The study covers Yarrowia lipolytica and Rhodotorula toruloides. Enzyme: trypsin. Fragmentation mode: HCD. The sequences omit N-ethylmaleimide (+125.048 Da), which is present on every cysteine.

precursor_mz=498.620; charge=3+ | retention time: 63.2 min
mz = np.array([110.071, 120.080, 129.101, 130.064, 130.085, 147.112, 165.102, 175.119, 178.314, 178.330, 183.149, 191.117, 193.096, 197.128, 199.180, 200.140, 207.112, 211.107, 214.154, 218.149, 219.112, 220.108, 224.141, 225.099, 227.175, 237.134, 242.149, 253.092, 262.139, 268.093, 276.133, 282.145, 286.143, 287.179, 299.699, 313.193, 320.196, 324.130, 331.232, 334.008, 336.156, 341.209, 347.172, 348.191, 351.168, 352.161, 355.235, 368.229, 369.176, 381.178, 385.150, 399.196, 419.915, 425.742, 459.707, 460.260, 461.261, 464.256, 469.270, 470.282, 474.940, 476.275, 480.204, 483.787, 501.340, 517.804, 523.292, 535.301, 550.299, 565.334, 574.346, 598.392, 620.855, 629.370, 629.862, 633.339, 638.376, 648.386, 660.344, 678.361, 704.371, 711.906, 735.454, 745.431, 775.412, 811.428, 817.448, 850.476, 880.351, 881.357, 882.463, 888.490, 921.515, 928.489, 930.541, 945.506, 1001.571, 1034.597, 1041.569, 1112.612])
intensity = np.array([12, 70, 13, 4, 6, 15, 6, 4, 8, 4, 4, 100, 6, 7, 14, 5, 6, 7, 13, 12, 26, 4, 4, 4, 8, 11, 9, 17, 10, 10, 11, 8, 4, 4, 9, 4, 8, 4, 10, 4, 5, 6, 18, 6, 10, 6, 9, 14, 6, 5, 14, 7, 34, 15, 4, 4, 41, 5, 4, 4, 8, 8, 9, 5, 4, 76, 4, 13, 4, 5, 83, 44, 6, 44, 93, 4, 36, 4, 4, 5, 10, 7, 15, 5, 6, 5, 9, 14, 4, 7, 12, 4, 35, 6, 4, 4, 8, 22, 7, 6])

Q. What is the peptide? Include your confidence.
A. AFQLLADHPAVLAK
Reliability: almost certain
Runners-up: none

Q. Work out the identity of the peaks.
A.
110.071: imm(H)
120.080: imm(F)
129.101: y1-H2O
130.085: y1-NH3
147.112: y1
191.117: a2
199.180: int(LL-CO)
200.140: y2-H2O
214.154: int(QL-CO)
218.149: y2
219.112: b2
225.099: int(DH-CO)
227.175: int(LL)
242.149: int(QL)
253.092: int(DH)
276.133: int(FQ)
299.699: y6^2
324.130: int(ADH)
331.232: y3
347.172: b3
355.235: int(QLL)
368.229: y7^2
425.742: y8^2
460.260: b4
461.261: y9^2
474.940: y13^3
501.340: y5
517.804: y10^2
565.334: y11-H2O^2
574.346: y11^2
598.392: y6
629.370: y12-H2O^2
638.376: y12^2
711.906: y13^2
735.454: y7
850.476: y8
921.515: y9
1034.597: y10